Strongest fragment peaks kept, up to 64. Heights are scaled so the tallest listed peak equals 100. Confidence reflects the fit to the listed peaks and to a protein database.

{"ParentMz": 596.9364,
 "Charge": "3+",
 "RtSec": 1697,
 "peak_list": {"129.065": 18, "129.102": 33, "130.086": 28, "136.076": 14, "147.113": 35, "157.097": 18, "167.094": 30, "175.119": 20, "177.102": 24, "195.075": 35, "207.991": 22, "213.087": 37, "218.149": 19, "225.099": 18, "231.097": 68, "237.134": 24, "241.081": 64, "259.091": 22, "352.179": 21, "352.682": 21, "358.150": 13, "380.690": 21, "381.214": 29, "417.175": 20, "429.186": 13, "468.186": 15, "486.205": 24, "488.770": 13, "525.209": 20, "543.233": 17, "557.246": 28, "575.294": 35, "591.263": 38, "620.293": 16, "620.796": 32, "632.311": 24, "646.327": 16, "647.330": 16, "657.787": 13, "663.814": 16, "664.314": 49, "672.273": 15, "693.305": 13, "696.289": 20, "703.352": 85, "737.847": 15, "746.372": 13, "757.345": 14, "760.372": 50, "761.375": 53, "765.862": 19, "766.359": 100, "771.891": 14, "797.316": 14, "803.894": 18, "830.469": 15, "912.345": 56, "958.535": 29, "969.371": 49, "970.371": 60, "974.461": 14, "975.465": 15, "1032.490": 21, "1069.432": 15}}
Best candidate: EEGFSHAGDVGAGH[Carbamidomethyl]YAK (tentative, 60%); alternatively EEGFSH[Carbamidomethyl]AGDVGAGHYAK (speculative, 20%); alternatively EEGFSHAGD[Carbamidomethyl]VGAGHYAK (speculative, 5%); alternatively something else (speculative, 15%)
Protein match: 6-phosphogluconate dehydrogenase-like protein (RAM_00015, A0A9R0NQ06)
Position in protein: 150-166
Protein's organism: Amycolatopsis mediterranei
Neutral mass: 1787.787 Da
Peak identities (best match):
m/z 129.102: y1-H2O
m/z 130.086: y1-NH3
m/z 136.076: immonium Y
m/z 147.113: y1
m/z 218.149: y2
m/z 231.097: a2
m/z 241.081: b2-H2O
m/z 259.091: b2
m/z 352.179: y6^2
m/z 380.690: y7^2
m/z 381.214: y3
m/z 429.186: internal H[Carbamidomethyl]YA
m/z 486.205: internal AGH[Carbamidomethyl]Y
m/z 575.294: y4
m/z 591.263: parent-NH3^3
m/z 620.293: y12^2
m/z 632.311: y5
m/z 663.814: y13^2
m/z 703.352: y6
m/z 757.345: y15-NH3^2
m/z 760.372: y7
m/z 765.862: y15^2
m/z 797.316: b8-H2O
m/z 912.345: b9-H2O
m/z 974.461: y9
m/z 975.465: y9+i

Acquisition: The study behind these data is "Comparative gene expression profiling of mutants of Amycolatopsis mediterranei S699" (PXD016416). The sample was obtained from Amycolatopsis mediterranei S699. The sample: material: cells. Peptides were generated by digestion with trypsin. Instrument of acquisition: Q Exactive.